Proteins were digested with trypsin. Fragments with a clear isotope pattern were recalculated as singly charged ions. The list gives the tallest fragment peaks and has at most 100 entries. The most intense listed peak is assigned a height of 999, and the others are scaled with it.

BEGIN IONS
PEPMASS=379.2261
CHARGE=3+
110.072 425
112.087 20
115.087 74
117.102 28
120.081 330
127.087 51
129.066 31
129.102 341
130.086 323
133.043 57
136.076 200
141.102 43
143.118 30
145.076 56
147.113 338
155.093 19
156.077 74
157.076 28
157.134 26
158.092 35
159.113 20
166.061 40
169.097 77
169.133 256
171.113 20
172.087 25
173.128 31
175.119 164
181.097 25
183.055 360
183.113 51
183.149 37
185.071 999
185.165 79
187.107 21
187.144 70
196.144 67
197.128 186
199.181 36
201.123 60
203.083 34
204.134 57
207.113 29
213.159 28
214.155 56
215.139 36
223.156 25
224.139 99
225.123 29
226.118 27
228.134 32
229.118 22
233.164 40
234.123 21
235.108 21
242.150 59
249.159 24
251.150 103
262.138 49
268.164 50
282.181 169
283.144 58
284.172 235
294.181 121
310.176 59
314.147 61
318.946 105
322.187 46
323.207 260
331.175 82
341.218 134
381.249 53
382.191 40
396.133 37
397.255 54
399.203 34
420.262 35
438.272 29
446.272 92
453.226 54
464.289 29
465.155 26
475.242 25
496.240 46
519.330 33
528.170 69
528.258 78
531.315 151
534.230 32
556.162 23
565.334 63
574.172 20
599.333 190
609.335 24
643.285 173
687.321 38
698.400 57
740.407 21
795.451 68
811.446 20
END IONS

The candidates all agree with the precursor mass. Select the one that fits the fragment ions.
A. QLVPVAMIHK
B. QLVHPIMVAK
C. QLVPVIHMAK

Option A, QLVPVAMIHK. Matching the b and y ions to the spectrum gives 9 for A, 5 for B and 7 for C.

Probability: 99%
Annotation: 147.113 [y1 +K], 284.172 [y2 +H], 397.255 [y3 +I], 599.333 [y5 +AM], 698.400 [y6 +V], 795.451 [y7 +P], 242.150 [b2 +QL], 341.218 [b3 +V], 438.272 [b4 +P], 129.102 [y1-H2O], 130.086 [y1-NH3], 224.139 [b2-H2O], 225.123 [b2-NH3], 323.207 [b3-H2O], 420.262 [b4-H2O], 519.330 [b5-H2O], 214.155 [a2], 268.164 [int PVA], 382.191 [int MIH], 399.203 [int PVAM], 453.226 [int AMIH], 110.072 [imm(H)]